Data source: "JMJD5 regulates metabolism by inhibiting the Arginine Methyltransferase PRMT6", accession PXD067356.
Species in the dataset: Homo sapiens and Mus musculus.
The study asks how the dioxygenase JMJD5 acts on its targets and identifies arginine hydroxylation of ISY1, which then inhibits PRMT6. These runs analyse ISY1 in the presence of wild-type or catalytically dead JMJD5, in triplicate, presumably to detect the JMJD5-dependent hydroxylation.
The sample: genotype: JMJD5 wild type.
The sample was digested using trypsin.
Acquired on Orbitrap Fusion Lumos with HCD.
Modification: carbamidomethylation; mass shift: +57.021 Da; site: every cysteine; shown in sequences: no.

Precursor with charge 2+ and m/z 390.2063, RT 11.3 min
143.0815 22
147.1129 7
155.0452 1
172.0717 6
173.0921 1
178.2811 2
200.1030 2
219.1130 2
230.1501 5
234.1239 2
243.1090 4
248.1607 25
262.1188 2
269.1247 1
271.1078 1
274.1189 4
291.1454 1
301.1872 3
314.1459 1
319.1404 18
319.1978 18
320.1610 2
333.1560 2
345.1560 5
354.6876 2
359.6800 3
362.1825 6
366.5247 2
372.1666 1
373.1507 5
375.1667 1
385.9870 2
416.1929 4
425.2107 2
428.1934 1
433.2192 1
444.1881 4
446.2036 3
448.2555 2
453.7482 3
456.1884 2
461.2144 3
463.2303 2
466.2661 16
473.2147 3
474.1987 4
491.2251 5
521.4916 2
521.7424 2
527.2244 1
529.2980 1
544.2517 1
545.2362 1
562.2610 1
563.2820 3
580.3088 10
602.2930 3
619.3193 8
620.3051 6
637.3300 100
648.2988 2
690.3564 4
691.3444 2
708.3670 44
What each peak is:
147.1129  y1 +K
248.1607  y2 +T
319.1978  y3 +A
466.2661  y4 +F
580.3088  y5 +N
637.3300  y6 +G
708.3670  y7 +A
354.6876  y7^2+
143.0815  b2 +AA
200.1030  b3 +G
314.1459  b4 +N
461.2144  b5 +F
230.1501  y2-H2O
301.1872  y3-H2O
448.2555  y4-H2O
563.2820  y5-NH3
619.3193  y6-H2O
620.3051  y6-NH3
690.3564  y7-H2O
691.3444  y7-NH3
444.1881  b5-NH3
433.2192  a5
172.0717  int GN
173.0921  int AT
219.1130  int FA
234.1239  int NF-CO
243.1090  int AGN
262.1188  int NF
319.1404  int GNF
320.1610  int FAT
333.1560  int NFA
Top candidate: AAGNFATK (prob. 0.99)
PTMs: none
Molecular formula: C34H54N10O11
Calculated mass: 778.3974 Da
Precursor error: +0.9 ppm
Intensity explained: 81%
Bonds covered: 7 of 7
Stretches of unproven order: none